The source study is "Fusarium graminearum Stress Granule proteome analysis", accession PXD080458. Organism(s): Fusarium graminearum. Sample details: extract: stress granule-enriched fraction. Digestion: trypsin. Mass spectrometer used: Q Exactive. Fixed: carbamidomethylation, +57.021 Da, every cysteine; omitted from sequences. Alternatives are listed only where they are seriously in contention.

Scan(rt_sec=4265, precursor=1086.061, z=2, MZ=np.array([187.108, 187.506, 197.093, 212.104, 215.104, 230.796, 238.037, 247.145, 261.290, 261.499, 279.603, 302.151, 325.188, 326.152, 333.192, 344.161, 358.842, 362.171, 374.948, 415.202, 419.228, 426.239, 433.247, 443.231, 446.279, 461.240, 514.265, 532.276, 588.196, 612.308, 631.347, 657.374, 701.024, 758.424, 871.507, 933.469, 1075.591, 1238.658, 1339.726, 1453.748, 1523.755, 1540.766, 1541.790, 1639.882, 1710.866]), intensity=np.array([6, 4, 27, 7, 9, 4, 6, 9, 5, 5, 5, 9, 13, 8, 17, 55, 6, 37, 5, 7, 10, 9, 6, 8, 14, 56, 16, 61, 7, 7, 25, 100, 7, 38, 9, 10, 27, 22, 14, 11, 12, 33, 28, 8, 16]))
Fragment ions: 333.19 = y2, 446.28 = y3, 657.37 = y5, 758.42 = y6, 871.51 = y7, 1075.59 = y9, 1238.66 = y10, 1339.73 = y11, 1453.75 = y12, 1540.77 = y13, 1710.87 = y15, 215.10 = b2, 362.17 = b3, 461.24 = b4, 532.28 = b5, 631.35 = b6, 933.47 = b9, 1523.76 = y13-NH3, 197.09 = b2-H2O, 344.16 = b3-H2O, 443.23 = b4-H2O, 514.27 = b5-H2O, 187.11 = a2, 433.25 = a4, 212.10 = int(PN), 247.15 = int(FV), 325.19 = int(PNL), 419.23 = int(TFVA)
Proposed sequence: [Acetyl]-ATFVAVSNTYGFLTPNLWK
How sure: fairly high
Mods: acetylation on the N-terminus
Formula: C104H151N23O28
Explained intensity: 84%
Cleavages seen: 14 of 18
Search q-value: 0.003
Protein's organism: Gibberella zeae
Residues the ladder does not order: A1-T2, G11-F12, P15-N16, W18-K19